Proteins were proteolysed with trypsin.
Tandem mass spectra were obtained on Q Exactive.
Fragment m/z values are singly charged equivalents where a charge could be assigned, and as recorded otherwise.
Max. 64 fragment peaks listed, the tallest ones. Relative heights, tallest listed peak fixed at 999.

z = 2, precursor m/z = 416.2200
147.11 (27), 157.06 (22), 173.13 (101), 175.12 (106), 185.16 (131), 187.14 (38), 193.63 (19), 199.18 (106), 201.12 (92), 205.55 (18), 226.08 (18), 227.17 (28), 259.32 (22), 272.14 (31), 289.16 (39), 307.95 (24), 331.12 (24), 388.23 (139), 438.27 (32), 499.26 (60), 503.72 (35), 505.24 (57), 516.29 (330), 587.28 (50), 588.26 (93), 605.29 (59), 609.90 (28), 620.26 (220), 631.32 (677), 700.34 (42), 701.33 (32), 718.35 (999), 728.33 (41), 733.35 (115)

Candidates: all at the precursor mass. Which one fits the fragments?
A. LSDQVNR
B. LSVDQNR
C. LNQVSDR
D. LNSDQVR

The answer is A, LSDQVNR. Looking at matched b and y ions, we get 7 for A, 5 for B, 2 for C and 2 for D.

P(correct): 99%
Peak assignments: a2+ 173.13; y1+ 175.12; b2+ 201.12; y2-NH3+ 272.14; y2+ 289.16; internal-SDQ 331.12; y3+ 388.23; y4-NH3+ 499.26; y4+ 516.29; y5+ 631.32; y6-H2O+ 700.34; y6+ 718.35